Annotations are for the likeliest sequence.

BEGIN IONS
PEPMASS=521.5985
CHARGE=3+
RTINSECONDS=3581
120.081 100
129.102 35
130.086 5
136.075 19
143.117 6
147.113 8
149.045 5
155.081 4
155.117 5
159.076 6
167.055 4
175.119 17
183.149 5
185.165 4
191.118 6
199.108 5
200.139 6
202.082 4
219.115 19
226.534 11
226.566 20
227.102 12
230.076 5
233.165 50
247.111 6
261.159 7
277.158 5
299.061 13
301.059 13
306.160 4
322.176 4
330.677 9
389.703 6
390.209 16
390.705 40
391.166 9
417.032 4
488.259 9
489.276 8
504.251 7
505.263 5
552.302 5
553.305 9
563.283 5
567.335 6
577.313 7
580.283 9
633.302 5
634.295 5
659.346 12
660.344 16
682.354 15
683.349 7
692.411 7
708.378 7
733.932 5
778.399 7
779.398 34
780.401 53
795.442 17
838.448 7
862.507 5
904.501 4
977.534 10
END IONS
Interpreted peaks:
imm F 120.08
y1 175.12
y3-NH3(2+) 200.14
a2 202.08
b2 230.08
y8(2+) 489.28
y5 692.41
y7 862.51
y8 977.53
What it could be:
1. NDENLDGIEFIKR, probability 60%

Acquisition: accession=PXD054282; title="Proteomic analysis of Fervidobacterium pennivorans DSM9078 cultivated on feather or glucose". The specimen is from Fervidobacterium pennivorans DSM 9078. Recorded for this sample: strain: DSM 9078; genome: CP003260. Enzymatic digestion was performed using trypsin. The measurements were made on Orbitrap Exploris 480.